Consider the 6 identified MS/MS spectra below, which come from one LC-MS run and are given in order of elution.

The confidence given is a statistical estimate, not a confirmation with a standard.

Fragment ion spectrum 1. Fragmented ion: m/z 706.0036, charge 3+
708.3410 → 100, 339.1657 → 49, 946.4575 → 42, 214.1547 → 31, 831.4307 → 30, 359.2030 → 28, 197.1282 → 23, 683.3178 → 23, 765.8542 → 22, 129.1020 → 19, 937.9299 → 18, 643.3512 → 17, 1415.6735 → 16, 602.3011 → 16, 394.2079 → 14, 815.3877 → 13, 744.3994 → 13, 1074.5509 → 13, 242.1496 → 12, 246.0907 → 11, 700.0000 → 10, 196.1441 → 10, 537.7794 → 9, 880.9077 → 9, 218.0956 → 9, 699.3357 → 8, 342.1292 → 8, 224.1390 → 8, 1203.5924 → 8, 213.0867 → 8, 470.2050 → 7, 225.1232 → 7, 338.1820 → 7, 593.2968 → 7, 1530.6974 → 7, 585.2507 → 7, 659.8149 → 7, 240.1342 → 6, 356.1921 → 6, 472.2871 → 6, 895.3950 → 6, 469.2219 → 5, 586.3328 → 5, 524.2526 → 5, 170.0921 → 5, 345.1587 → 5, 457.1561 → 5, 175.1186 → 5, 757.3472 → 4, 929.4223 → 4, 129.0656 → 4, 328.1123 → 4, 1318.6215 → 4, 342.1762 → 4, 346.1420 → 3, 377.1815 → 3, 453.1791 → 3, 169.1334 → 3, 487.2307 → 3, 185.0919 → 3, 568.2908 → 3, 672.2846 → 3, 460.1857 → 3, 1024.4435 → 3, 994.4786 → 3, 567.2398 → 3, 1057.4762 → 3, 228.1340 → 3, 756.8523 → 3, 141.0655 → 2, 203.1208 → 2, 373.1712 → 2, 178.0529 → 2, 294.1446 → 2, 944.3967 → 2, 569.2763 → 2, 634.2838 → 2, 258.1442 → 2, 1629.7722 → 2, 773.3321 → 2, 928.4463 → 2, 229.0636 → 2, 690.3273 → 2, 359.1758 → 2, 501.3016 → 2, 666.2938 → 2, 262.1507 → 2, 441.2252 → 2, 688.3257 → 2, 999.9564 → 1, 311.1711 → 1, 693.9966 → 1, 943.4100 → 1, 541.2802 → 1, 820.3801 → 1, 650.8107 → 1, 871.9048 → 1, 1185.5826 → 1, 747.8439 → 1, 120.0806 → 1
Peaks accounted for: {"y(1)": 175.12, "PS internal": 185.09, "DP internal": 213.09, "a(2)": 214.15, "NM-CO internal": 218.10, "b(2)-H2O": 224.14, "b(2)-NH3": 225.12, "y(4)-NH3 2+": 228.13, "EK-H2O internal": 240.13, "b(2)": 242.15, "NM internal": 246.09, "EK internal": 258.14, "y(2)": 262.15, "DPD internal": 328.11, "b(3)-H2O": 338.18, "b(3)-NH3": 339.17, "PDE internal": 342.13, "y(3)-NH3": 342.18, "NMV internal": 345.16, "MVD internal": 346.14, "b(3)": 356.19, "LNM internal": 359.18, "y(3)": 359.20, "DEK internal": 373.17, "DPDE internal": 457.16, "NMVD internal": 460.19, "b(4)-H2O": 469.22, "b(4)-NH3": 470.21, "y(4)": 472.29, "b(4)": 487.23, "y(10) 2+": 537.78, "b(5)-H2O": 568.29, "b(5)-NH3": 569.28, "PDEKD internal": 585.25, "y(5)": 586.33, "y(11)-H2O 2+": 593.30, "y(11) 2+": 602.30, "b(11)-H2O 2+": 634.28, "y(6)": 643.35, "y(12)-H2O 2+": 650.81, "y(12) 2+": 659.81, "PDEKDS internal": 672.28, "b(6)-H2O": 683.32, "y(13)-H2O 2+": 699.34, "prec-H2O 3+": 700.00, "y(13) 2+": 708.34, "y(7)": 744.40, "y(14)-H2O 2+": 756.85, "y(14)-NH3 2+": 757.35, "y(15) 2+": 815.39, "y(8)": 831.43, "y(16)-H2O 2+": 871.90, "y(16) 2+": 880.91, "b(8)-H2O": 895.40, "y(9)-H2O": 928.45, "y(9)-NH3": 929.42, "y(17) 2+": 937.93, "y(9)": 946.46, "y(18) 2+": 994.48, "b(9)-H2O": 1024.44, "y(10)": 1074.55, "y(11)-H2O": 1185.58, "y(11)": 1203.59, "y(12)": 1318.62, "y(13)": 1415.67, "y(15)": 1629.77}
Candidates:
  QLNMVDPDEKDSTGNLPSR (prob. 0.99)

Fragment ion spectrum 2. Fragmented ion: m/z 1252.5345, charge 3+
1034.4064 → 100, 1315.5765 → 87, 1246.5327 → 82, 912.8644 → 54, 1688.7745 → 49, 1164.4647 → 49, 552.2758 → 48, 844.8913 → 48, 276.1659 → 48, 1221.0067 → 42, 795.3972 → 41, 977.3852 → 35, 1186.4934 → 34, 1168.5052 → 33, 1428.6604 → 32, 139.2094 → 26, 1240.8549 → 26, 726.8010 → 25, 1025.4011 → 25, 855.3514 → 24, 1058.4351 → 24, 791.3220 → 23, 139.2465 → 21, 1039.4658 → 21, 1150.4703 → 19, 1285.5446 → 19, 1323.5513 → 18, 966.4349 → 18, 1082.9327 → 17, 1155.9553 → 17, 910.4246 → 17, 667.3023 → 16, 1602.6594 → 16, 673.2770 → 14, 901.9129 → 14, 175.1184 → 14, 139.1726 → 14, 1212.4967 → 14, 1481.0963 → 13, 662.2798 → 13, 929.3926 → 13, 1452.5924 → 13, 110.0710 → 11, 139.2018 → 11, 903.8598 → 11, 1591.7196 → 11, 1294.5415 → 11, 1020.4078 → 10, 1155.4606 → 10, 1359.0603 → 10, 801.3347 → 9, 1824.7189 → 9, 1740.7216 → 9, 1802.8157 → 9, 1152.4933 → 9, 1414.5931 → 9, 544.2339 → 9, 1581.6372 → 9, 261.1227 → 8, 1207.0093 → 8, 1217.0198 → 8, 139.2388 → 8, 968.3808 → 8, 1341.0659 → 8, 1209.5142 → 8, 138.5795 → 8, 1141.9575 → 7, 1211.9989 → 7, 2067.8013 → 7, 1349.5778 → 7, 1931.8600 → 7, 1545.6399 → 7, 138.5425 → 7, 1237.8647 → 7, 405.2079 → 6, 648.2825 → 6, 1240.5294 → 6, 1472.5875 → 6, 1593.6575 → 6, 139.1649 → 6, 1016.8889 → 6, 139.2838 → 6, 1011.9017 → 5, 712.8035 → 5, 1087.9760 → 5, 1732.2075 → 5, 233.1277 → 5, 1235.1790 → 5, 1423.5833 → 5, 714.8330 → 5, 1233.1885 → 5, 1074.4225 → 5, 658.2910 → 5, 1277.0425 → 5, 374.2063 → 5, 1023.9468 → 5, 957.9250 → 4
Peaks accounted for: {"immonium H": 110.07, "y(1)": 175.12, "PY-CO internal": 233.13, "PY internal": 261.12, "y(2)": 276.17, "PYI internal": 374.21, "y(3)": 405.21, "b(4)": 544.23, "y(4)": 552.28, "y(10) 2+": 658.29, "b(10) 2+": 662.28, "y(5)": 667.30, "b(5)": 673.28, "y(11) 2+": 714.83, "b(11) 2+": 726.80, "b(12) 2+": 791.32, "y(6)": 795.40, "b(6)": 801.33, "y(13) 2+": 844.89, "b(13) 2+": 855.35, "y(14) 2+": 901.91, "b(14)-H2O 2+": 903.86, "y(7)": 910.42, "b(14) 2+": 912.86, "b(7)": 929.39, "y(15)-NH3 2+": 957.93, "y(15) 2+": 966.43, "b(15)-H2O 2+": 968.38, "b(15) 2+": 977.39, "y(16) 2+": 1023.95, "b(16)-H2O 2+": 1025.40, "b(16) 2+": 1034.41, "y(8)": 1039.47, "b(8)": 1058.44, "b(17)-NH3 2+": 1074.42, "b(17) 2+": 1082.93, "y(17) 2+": 1087.98, "y(18) 2+": 1152.49, "b(18)-H2O 2+": 1155.46, "b(18)-NH3 2+": 1155.96, "b(18) 2+": 1164.46, "y(9)": 1168.51, "b(9)": 1186.49, "y(28) 3+": 1209.51, "b(19)-H2O 2+": 1212.00, "b(19)-NH3 2+": 1212.50, "y(19) 2+": 1217.02, "b(19) 2+": 1221.01, "prec-H2O 3+": 1246.53, "y(20)-NH3 2+": 1277.04, "y(20) 2+": 1285.54, "b(20) 2+": 1294.54, "y(10)": 1315.58, "b(10)": 1323.55, "y(21)-NH3 2+": 1341.07, "y(21) 2+": 1349.58, "b(21) 2+": 1359.06, "b(22) 2+": 1423.58, "y(11)": 1428.66, "b(11)": 1452.59, "b(23)-NH3 2+": 1472.59, "b(23) 2+": 1481.10, "b(12)": 1581.64, "y(12)": 1591.72, "b(25)-H2O 2+": 1593.66, "b(25) 2+": 1602.66, "y(13)": 1688.77, "b(27)-NH3 2+": 1732.21, "b(27) 2+": 1740.72, "y(14)": 1802.82, "b(14)": 1824.72, "y(15)": 1931.86, "b(16)": 2067.80}
Candidates:
  EREEEQQEQHEEQDENPYIFEEDKDFETR (prob. 0.99)

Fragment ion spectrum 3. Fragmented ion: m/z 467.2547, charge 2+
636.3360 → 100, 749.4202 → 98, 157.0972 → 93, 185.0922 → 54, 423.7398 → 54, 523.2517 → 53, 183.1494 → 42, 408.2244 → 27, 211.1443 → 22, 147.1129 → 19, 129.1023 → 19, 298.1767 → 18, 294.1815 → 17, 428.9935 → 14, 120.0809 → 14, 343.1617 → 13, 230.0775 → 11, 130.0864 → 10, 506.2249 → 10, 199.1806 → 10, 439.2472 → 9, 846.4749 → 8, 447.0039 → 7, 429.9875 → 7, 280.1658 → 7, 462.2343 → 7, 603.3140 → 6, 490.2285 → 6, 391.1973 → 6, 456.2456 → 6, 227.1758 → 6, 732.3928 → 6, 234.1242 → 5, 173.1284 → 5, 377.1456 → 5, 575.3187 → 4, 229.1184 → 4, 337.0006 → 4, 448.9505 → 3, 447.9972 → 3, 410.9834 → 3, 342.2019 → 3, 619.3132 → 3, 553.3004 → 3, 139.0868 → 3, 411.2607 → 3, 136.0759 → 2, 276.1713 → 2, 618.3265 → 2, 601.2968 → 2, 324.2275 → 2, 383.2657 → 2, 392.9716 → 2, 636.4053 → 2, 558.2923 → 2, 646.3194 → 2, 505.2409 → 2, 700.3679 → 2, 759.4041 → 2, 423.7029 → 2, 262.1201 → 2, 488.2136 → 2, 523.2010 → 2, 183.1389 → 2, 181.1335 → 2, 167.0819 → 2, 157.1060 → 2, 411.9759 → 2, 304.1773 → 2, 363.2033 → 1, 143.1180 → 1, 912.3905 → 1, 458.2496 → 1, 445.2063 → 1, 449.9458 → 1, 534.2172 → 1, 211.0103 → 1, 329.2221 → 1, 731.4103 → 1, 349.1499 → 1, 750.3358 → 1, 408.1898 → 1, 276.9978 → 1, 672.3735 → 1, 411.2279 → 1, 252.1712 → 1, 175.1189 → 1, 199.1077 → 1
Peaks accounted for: {"immonium F": 120.08, "y(1)-H2O": 129.10, "y(1)-NH3": 130.09, "y(1)": 147.11, "a(2)": 157.10, "b(2)-H2O": 167.08, "PL-CO internal": 183.15, "b(2)": 185.09, "LI-CO internal": 199.18, "PL internal": 211.14, "LI internal": 227.18, "ID internal": 229.12, "DN internal": 230.08, "NF-CO internal": 234.12, "NF internal": 262.12, "y(2)-H2O": 276.17, "b(3)-H2O": 280.17, "y(2)": 294.18, "b(3)": 298.18, "PLI internal": 324.23, "LID internal": 342.20, "IDN internal": 343.16, "DNF internal": 377.15, "a(4)": 383.27, "y(3)-NH3": 391.20, "y(3)": 408.22, "b(4)": 411.26, "y(7) 2+": 423.74, "LIDN internal": 456.25, "prec-H2O 2+": 458.25, "IDNF internal": 490.23, "y(4)-H2O": 505.24, "y(4)-NH3": 506.22, "y(4)": 523.25, "PLIDN internal": 553.30, "y(5)-H2O": 618.33, "y(5)-NH3": 619.31, "y(5)": 636.34, "PLIDNF internal": 700.37, "y(6)-H2O": 731.41, "y(6)-NH3": 732.39, "y(6)": 749.42, "y(7)": 846.47}
Candidates:
  SPLIDNFK (prob. 0.99)

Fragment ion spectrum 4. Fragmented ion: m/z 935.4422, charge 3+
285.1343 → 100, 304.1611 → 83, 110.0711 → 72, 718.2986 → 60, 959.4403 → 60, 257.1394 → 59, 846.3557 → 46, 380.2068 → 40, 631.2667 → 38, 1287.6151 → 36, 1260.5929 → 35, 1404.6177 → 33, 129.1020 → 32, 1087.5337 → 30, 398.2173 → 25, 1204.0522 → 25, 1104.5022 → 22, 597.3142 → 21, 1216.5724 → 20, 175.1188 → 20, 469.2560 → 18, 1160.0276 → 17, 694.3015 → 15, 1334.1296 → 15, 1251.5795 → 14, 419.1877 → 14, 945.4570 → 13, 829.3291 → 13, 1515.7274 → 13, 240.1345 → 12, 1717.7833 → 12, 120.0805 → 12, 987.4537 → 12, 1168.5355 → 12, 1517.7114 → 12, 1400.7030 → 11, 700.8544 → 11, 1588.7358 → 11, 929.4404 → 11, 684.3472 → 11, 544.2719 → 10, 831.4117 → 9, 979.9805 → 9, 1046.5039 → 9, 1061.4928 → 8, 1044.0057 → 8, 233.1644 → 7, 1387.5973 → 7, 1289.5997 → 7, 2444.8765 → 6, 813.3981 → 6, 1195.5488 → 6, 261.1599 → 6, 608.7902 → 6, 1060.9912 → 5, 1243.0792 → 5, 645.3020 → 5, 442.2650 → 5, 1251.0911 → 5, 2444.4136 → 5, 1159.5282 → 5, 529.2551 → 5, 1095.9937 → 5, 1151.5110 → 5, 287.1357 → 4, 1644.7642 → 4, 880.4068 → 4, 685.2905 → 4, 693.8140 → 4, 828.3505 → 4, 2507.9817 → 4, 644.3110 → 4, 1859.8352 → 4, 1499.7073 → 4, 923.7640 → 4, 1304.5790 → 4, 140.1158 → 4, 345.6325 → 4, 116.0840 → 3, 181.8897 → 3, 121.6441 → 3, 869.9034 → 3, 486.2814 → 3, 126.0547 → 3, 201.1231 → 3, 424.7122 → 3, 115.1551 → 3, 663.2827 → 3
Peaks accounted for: {"immonium H": 110.07, "immonium F": 120.08, "y(1)": 175.12, "FL-CO internal": 233.16, "a(2)": 257.14, "FL internal": 261.16, "b(2)": 285.13, "y(2)-NH3": 287.14, "y(2)": 304.16, "b(3)-H2O": 380.21, "b(3)": 398.22, "y(3)": 419.19, "IAEK internal": 442.27, "b(4)": 469.26, "y(9) 2+": 544.27, "b(5)": 597.31, "y(10) 2+": 608.79, "y(5)": 631.27, "y(11) 2+": 644.31, "b(11) 2+": 645.30, "b(6)": 684.35, "b(12)-NH3 2+": 694.30, "y(12) 2+": 700.85, "y(6)": 718.30, "b(7)-H2O": 813.40, "y(7)-H2O": 828.35, "y(7)-NH3": 829.33, "b(7)": 831.41, "y(7)": 846.36, "prec-H2O 3+": 929.44, "b(8)": 945.46, "y(8)": 959.44, "b(17) 2+": 979.98, "y(17) 2+": 987.45, "b(18) 2+": 1044.01, "b(9)": 1046.50, "y(18) 2+": 1060.99, "y(18) 2+ iso1": 1061.49, "y(9)": 1087.53, "y(19)-NH3 2+": 1095.99, "y(19) 2+": 1104.50, "y(20)-H2O 2+": 1159.53, "y(20)-NH3 2+": 1160.03, "y(20) 2+": 1168.54, "y(21)-NH3 2+": 1195.55, "y(21) 2+": 1204.05, "y(10)": 1216.57, "b(22) 2+": 1251.09, "y(22)-H2O 2+": 1251.58, "y(22) 2+": 1260.59, "y(11)": 1287.62, "b(11)": 1289.60, "y(23) 2+": 1334.13, "b(12)-NH3": 1387.60, "y(12)": 1400.70, "b(12)": 1404.62, "y(13)": 1515.73, "b(13)": 1517.71, "b(14)": 1588.74, "y(14)": 1644.76, "b(15)": 1717.78}
Candidates:
  HFLAQSFNTNEDIAEKLQSPDDER (prob. 0.99)
Protein's organism: Glycine max

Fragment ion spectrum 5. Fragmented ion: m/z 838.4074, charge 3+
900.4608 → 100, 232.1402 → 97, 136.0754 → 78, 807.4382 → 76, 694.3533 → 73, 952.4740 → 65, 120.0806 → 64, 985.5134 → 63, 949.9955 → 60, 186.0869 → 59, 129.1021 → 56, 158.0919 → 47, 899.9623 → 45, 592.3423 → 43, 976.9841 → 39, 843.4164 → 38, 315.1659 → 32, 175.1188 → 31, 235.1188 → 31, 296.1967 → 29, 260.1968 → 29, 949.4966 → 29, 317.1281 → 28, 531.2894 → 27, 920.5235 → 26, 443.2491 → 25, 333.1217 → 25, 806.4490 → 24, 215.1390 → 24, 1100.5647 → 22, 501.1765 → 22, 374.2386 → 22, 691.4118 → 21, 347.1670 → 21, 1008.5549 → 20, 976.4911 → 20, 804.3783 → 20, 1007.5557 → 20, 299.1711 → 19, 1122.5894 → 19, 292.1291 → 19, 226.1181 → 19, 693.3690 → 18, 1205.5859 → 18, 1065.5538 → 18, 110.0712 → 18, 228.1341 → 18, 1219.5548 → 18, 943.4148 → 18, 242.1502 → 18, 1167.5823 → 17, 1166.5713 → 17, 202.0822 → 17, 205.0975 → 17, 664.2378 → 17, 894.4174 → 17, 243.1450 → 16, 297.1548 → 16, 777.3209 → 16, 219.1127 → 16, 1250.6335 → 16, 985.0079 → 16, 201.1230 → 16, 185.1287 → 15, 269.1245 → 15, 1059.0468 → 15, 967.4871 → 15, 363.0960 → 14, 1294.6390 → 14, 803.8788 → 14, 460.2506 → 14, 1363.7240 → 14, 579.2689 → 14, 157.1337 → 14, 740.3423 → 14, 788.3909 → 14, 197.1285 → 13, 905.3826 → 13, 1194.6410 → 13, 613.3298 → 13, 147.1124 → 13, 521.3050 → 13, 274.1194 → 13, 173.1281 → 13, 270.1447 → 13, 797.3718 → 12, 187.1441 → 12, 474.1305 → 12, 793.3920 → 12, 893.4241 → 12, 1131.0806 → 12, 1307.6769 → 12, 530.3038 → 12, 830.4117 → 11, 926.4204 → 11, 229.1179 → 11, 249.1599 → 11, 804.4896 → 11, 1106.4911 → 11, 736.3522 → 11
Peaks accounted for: {"immonium F": 120.08, "immonium Y": 136.08, "a(2)": 187.14, "b(2)-H2O": 197.13, "b(2)": 215.14, "y(2)": 260.20, "b(3)-H2O": 296.20, "y(3)": 374.24, "b(4)": 443.25, "y(4)": 521.31, "y(5)": 592.34, "y(6)": 691.41, "y(7)": 804.49, "b(8)": 943.41, "b(9)": 1106.49, "y(10)": 1166.57, "y(10) iso1": 1167.58, "b(10)": 1219.55, "y(11)": 1294.64}
Candidates:
  LTVEPC(cam)NEYIQSC(cam)DIVAFNKI (prob. 0.99)

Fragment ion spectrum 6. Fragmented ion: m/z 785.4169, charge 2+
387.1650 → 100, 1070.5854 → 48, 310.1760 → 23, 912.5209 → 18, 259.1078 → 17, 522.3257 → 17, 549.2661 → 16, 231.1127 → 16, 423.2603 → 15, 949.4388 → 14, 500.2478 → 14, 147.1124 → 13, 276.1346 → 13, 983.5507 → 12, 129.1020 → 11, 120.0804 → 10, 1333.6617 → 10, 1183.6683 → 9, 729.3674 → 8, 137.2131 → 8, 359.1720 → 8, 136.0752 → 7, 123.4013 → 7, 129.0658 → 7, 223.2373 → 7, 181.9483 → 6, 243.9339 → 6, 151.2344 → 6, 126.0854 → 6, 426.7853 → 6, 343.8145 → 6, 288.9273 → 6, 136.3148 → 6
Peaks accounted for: {"immonium F": 120.08, "y(1)-H2O": 129.10, "immonium Y": 136.08, "y(1)": 147.11, "a(2)": 231.11, "b(2)": 259.11, "FQ internal": 276.13, "y(2)": 310.18, "a(3)": 359.17, "b(3)": 387.17, "y(3)": 423.26, "b(4)": 500.25, "y(4)": 522.33, "y(7)": 912.52, "b(8)": 949.44, "y(8)": 983.55, "y(9)": 1070.59, "y(10)": 1183.67}
Candidates:
  (pyro)-QFQLSAQYVVLYK (prob. 0.99)

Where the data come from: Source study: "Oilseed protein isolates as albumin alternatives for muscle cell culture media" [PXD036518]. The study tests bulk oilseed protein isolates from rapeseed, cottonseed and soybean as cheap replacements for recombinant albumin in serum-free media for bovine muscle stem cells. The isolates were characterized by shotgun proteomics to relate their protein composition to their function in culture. The sample: organism: Glycine max; material: soybean protein isolate; extract: alkaline extraction, acid precipitation, soluble at pH 7.2, ultrafiltration 3 kDa. Enzymatic digestion was performed using trypsin. Measured on Orbitrap Exploris 480 (HCD).